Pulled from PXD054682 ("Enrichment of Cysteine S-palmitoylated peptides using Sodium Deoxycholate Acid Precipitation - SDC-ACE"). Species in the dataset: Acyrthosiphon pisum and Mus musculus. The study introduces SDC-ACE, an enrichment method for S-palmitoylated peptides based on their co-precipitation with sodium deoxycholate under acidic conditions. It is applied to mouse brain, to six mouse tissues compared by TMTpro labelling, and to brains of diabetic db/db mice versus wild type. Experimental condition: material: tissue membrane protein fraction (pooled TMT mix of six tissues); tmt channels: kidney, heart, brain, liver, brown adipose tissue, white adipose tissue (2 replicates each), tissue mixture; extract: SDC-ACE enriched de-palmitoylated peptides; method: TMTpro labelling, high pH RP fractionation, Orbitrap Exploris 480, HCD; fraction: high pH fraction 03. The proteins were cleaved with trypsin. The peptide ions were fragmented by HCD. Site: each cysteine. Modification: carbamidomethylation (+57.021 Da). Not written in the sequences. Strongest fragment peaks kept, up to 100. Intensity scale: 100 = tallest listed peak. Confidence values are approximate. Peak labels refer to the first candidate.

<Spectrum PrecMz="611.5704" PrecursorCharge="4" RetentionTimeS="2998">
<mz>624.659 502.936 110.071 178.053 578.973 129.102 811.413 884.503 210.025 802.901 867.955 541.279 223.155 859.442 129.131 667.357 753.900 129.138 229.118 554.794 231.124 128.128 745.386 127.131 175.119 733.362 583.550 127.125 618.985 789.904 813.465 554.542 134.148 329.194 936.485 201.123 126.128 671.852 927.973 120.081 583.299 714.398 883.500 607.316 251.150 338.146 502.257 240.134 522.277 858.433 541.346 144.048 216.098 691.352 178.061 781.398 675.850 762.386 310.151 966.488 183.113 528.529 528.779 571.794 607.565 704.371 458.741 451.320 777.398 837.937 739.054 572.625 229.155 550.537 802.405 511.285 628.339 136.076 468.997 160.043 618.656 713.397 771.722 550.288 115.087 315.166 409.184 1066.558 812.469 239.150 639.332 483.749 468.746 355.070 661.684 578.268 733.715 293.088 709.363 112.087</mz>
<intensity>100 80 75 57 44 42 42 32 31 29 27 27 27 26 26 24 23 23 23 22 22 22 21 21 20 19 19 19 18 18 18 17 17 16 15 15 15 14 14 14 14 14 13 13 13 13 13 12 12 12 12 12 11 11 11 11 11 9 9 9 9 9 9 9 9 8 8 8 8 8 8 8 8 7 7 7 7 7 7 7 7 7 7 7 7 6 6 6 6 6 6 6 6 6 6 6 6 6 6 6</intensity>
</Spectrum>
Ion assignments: 175.119: y1, 329.194: y3, 458.741: y9^2+, 502.257: y10^2+, 753.900: y14^2+, 502.936: y14^3+, 811.413: y15^2+, 541.279: y15^3+, 867.955: y16^2+, 578.973: y16^3+, 936.485: y17^2+, 624.659: y17^3+, 667.357: y18^3+, 739.054: y20^3+, 554.542: y20^4+, 777.398: y21^3+, 583.299: y21^4+, 229.118: b2, 709.363: b6, 639.332: y7-NH3, 571.794: y11-NH3^2+, 628.339: y12-NH3^2+, 671.852: y13-NH3^2+, 745.386: y14-NH3^2+, 802.901: y15-NH3^2+, 859.442: y16-NH3^2+, 927.973: y17-NH3^2+, 691.352: b6-H2O, 201.123: a2, 607.316: parent-NH3^4+, 216.098: int(SQ), 223.155: int(HI-CO), 251.150: int(HI), 110.071: imm(H), 112.087: imm(R-NH3), 120.081: imm(F), 136.076: imm(Y), 554.794: y20^4+ isotope, 583.550: y21^4+ isotope, 607.565: parent-NH3^4+ isotope
Best match: LDSQKHIDFSLRSPYGGGRPGR
Confidence in the match: 0.99
Other contenders: none close
Modifications: none; Elemental formula: C106H167N35O32; Explained intensity: 53%; Bond coverage: 11 of 21; Protein: Small ribosomal subunit protein uS4 (Rps9, Q6ZWN5); Residues: 151-172; Organism: Mus musculus; Observed mass: 2442.252 Da